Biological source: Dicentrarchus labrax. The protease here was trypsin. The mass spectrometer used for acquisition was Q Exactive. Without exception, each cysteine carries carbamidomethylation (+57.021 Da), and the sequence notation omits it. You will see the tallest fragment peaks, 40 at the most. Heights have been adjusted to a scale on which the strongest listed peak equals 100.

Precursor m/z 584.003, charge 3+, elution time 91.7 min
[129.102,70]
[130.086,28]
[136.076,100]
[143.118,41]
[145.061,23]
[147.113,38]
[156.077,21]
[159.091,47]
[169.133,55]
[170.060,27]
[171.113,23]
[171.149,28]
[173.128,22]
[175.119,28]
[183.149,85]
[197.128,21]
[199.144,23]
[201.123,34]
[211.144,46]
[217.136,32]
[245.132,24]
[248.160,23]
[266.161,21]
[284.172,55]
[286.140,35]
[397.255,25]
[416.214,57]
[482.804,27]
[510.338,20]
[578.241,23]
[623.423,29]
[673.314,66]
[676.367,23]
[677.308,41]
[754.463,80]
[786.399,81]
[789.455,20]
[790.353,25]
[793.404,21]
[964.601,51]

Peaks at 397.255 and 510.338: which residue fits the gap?
The separation is 113.083, consistent with leucine or isoleucine (L/I) at residue mass 113.084.

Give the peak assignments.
{"y1": 147.113, "y2": 284.172, "y3": 397.255, "y4": 510.338, "y5": 623.423, "y6": 754.463, "y8": 964.601, "y8^2+": 482.804, "b7": 673.314, "b8": 786.399, "y1-18": 129.102, "y1-17": 130.086, "y2-18": 266.161}

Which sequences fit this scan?
KEAEASGLPIMLIIHK
How sure: 0.99
Other candidates: none

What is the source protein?
Thioredoxin domain-containing protein 12 (txndc12, A0A8P4GDG9), residues 49 to 64.

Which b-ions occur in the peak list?
b7 and b8.

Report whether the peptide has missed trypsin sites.
1 (after K1).